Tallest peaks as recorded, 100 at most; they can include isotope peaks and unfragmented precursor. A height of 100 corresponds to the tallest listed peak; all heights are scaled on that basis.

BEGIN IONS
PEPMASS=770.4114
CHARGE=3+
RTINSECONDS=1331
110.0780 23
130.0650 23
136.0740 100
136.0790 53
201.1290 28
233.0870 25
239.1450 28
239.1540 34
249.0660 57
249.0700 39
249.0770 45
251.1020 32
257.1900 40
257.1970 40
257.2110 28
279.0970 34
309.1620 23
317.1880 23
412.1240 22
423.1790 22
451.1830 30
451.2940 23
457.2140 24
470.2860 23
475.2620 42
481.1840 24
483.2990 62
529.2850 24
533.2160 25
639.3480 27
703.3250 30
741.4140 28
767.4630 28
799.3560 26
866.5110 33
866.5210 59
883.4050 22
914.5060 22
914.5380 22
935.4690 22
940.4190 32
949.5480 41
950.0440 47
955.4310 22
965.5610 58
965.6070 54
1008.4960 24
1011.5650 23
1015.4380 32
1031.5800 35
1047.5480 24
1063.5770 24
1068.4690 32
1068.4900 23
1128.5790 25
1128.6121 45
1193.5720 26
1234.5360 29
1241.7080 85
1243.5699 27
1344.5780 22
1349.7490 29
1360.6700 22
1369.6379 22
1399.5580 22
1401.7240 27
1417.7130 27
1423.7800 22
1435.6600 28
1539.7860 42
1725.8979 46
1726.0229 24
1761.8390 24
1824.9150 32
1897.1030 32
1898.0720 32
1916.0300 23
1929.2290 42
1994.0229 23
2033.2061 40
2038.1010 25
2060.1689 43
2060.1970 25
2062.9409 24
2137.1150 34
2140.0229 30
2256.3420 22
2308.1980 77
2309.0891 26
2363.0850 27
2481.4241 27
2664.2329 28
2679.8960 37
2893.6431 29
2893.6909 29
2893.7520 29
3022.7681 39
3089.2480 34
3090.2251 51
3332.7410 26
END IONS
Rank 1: GPQEKKVVVYLQKLDTAYDD (prob. 90%)
Modified residues: none
Precursor mass error: +7.5 ppm
Share of listed intensity explained: 23%
Bond coverage: 9 of 19
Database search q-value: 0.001
Taxon: Homo sapiens
Neutral mass: 2308.212 Da
Matched peaks:
- 249.0700: y2
- 412.1240: y3
- 940.4190: y8
- 1068.4900: y9
- 1344.5780: y11
- 767.4630: b7
- 866.5110: b8
- 965.5610: b9
- 483.2990: b9(2+)
- 1128.6121: b10
- 1241.7080: b11
- 1726.0229: b15
- 1898.0720: b17
- 949.5480: b17(2+)
- 2137.1150: y18-18
- 451.1830: DTAY internal
- 136.0740: imm(Y)
- 950.0440: b17(2+) iso1

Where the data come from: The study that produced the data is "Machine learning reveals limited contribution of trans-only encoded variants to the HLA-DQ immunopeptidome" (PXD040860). Biological source: Homo sapiens. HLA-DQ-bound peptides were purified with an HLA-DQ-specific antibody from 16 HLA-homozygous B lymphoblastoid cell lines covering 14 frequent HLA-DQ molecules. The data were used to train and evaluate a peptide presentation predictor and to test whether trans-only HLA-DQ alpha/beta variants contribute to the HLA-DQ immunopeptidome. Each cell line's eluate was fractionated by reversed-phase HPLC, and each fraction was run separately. A protease was not used on the sample before the peptides were measured. Run on TripleTOF 5600.